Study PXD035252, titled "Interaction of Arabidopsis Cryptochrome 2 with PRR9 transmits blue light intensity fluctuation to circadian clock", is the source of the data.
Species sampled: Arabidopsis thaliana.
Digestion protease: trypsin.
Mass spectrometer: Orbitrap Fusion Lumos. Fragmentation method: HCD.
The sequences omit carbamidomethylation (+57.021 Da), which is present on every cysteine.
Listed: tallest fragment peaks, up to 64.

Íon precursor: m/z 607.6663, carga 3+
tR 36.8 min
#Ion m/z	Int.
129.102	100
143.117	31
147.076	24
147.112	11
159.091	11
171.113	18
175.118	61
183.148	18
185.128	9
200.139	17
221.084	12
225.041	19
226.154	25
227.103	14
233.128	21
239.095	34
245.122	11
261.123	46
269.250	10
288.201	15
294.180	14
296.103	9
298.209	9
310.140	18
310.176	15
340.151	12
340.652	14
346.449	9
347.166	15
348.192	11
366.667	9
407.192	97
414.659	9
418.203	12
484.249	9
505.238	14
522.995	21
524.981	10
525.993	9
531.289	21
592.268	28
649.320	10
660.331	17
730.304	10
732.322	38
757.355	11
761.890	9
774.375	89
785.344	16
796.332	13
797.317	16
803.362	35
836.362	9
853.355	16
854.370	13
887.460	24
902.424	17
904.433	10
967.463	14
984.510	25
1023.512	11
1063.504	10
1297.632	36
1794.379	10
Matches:
1. VAKPKPESPINENEIR (0.99)
Modifications: none
Elemental formula: C79H133N23O26
Calculated monoisotopic mass: 1819.9792 Da
Mass error: -1.2 ppm
Cleavages seen: 10 of 15
Labelled peaks: y(1) (175.118), y(2) (288.201), y(4) (531.289), y(5) (660.331), y(6) (774.375), y(7) (887.460), y(8) (984.510), y(11) (1297.632), y(11)++ (649.320), y(13)++ (761.890), b(2) (171.113), y(6)-NH3 (757.355), y(8)-NH3++ (484.249), a(2) (143.117)